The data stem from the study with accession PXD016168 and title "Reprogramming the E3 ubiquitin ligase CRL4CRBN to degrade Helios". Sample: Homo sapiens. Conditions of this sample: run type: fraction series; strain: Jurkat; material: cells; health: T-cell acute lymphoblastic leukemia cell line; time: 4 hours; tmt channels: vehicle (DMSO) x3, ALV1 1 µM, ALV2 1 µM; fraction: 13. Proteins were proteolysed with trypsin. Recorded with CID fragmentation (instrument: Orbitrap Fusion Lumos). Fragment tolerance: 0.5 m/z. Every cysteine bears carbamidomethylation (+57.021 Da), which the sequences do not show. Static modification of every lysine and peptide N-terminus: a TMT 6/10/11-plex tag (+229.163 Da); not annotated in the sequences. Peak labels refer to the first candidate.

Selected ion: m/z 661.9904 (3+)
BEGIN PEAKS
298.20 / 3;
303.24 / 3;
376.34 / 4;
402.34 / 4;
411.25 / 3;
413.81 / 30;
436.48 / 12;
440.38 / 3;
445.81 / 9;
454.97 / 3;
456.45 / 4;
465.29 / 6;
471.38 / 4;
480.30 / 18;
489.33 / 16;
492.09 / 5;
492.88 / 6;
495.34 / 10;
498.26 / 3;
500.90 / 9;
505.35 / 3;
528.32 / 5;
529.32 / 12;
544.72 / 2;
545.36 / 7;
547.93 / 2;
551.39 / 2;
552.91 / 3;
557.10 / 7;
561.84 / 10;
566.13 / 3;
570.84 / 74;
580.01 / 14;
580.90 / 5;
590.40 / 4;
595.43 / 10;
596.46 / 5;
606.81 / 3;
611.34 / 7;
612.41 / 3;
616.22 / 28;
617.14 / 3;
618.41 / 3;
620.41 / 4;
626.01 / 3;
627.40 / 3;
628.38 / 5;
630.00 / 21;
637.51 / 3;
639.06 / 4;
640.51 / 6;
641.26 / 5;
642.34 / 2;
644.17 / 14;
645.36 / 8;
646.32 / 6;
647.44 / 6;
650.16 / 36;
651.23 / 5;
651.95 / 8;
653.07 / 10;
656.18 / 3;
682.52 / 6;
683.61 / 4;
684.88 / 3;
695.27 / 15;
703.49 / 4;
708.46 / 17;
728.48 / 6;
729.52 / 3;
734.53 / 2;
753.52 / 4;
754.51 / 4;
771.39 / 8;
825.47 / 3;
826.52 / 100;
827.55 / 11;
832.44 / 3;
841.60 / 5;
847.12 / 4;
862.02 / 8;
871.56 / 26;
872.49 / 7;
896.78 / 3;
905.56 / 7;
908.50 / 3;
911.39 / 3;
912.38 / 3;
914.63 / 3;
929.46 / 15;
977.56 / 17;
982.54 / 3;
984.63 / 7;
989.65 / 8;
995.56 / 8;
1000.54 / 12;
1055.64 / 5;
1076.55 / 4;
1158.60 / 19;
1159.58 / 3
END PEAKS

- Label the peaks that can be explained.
  303.24: y2; 436.48: b5++ or y7++; 440.38: y3; 500.90: y9++; 545.36: b3; 611.34: y5; 612.41: y5 isotope; 630.00: y11-H2O++; 708.46: b4; 771.39: y6; 871.56: b5; 929.46: y8; 984.63: b6; 1000.54: y9; 1055.64: b7

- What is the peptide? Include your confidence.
  DSIYYIAGTCGNHQR
Posterior probability: 99%
Also possible: none close

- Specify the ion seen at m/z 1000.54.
  The annotation at m/z 1000.54 is y9, which stands for the last 9 residues (AGTCGNHQR), charge 1+.